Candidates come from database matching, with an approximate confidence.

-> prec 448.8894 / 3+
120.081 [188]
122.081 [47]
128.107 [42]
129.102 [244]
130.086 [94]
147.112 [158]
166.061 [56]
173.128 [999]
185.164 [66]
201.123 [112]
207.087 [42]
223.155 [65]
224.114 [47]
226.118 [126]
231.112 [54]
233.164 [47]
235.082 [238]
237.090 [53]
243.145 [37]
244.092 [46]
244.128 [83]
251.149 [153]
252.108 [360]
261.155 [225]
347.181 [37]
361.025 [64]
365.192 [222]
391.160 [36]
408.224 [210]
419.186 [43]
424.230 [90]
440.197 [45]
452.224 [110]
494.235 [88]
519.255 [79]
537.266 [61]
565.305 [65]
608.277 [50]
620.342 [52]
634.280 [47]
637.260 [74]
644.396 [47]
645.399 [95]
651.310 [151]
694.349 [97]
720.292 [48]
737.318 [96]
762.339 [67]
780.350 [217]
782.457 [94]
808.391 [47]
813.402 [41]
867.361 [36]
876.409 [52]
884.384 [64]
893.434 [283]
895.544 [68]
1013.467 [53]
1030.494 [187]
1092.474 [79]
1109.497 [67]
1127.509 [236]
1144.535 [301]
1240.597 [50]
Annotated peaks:
147.112,y1
261.155,y2
408.224,y3
537.266,y4
651.310,y5
780.350,y6
893.434,y7
1030.494,y8
1144.535,y9
201.123,b2
452.224,b4
565.305,b5
694.349,b6
808.391,b7
129.102,y1-18
130.086,y1-17
243.145,y2-18
244.128,y2-17
519.255,y4-18
634.280,y5-17
762.339,y6-18
876.409,y7-17
1013.467,y8-17
1127.509,y9-17
1240.597,y10-17
173.128,a2
424.230,a4
223.155,internal HI-28
224.114,internal NH-28
244.092,internal EN
251.149,internal HI
252.108,internal NH
365.192,internal LNH
391.160,internal NEF
494.235,internal NHIE
120.081,immonium F
First choice: SLNHIENEFNK
Assignment confidence: 99%
Elemental formula: C58H89N17O20
Calculated monoisotopic mass: 1343.6470 Da
Error: -0.5 ppm
Bond coverage: 9 of 10
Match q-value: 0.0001
Species: Staphylococcus aureus
Neutral mass: 1343.646 Da
Order taken from the database: S1-L2

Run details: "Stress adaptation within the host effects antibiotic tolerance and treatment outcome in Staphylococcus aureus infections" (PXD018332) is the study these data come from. Species sampled: Staphylococcus aureus. Sample conditions: extract: insoluble protein fraction, trypsin digest. Cleavage enzyme: trypsin. Spectra from Q Exactive.